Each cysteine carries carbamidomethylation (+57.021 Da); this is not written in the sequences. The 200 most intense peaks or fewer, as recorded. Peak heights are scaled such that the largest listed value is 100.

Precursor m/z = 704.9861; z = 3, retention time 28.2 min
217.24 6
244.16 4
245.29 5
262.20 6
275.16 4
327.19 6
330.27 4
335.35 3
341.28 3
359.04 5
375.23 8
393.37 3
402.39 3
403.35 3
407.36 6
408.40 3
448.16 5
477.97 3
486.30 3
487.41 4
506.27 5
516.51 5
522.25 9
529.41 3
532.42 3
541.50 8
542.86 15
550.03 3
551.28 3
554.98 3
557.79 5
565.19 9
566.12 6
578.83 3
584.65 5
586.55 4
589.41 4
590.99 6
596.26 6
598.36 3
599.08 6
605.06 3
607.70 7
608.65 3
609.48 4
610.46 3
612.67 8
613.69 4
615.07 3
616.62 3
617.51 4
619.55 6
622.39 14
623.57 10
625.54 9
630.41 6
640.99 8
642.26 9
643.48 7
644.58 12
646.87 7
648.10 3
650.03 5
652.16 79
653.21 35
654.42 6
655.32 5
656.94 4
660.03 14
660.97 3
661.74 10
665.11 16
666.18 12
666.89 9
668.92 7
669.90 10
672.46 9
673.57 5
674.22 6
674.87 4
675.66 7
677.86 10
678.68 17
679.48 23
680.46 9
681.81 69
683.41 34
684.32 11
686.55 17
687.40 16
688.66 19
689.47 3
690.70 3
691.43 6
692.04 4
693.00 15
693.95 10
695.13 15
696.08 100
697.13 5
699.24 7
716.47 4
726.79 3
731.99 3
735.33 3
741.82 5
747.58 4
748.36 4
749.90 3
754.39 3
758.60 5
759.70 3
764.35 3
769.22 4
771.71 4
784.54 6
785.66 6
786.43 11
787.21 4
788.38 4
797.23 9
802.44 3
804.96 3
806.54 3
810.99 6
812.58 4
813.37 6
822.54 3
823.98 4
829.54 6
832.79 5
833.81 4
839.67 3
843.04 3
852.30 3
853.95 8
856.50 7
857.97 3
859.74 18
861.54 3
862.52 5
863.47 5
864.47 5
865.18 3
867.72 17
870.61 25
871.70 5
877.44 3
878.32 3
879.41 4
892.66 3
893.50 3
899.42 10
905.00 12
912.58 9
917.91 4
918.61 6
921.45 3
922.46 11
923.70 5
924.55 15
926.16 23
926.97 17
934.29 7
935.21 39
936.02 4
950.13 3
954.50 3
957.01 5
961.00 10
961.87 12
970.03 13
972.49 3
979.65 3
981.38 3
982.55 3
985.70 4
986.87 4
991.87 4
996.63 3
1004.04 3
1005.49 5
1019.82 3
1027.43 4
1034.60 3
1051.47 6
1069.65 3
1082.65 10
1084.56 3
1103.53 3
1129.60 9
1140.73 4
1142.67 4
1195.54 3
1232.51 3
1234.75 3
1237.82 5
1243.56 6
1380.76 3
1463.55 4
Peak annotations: y16(2+) at 935.21, b8 at 870.61, y16-H2O(2+) or b16(2+) at 926.16, b12(2+) at 665.11, y10(2+) at 622.39, b17(2+) at 970.03, y7 at 899.42, b17-H2O(2+) at 961.00, y4 at 522.25, y9(2+) at 565.19, y9 at 1129.60, y3 at 375.23, y2 at 262.20, y10 at 1243.56, b8 13C at 871.70
Call: IMVKPDSVNDDDMMM[Oxidation]LSR 0.50; IMVKPDSVNDDDMM[Oxidation]MLSR 0.45
Localization is not certain.
Measured neutral mass: 2111.936 Da

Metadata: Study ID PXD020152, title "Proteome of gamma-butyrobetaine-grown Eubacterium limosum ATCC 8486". Origin (species): Eubacterium limosum. Sample conditions: strain: ATCC 8486; genome: CP019962.1; material: cells; treatment: gamma-butyrobetaine as growth substrate; dose: 50 mM; medium: defined anaerobic low salt medium. Digestion protease: trypsin. Acquisition was done on Orbitrap Fusion. The fragment scans are low resolution (about ±0.5 m/z).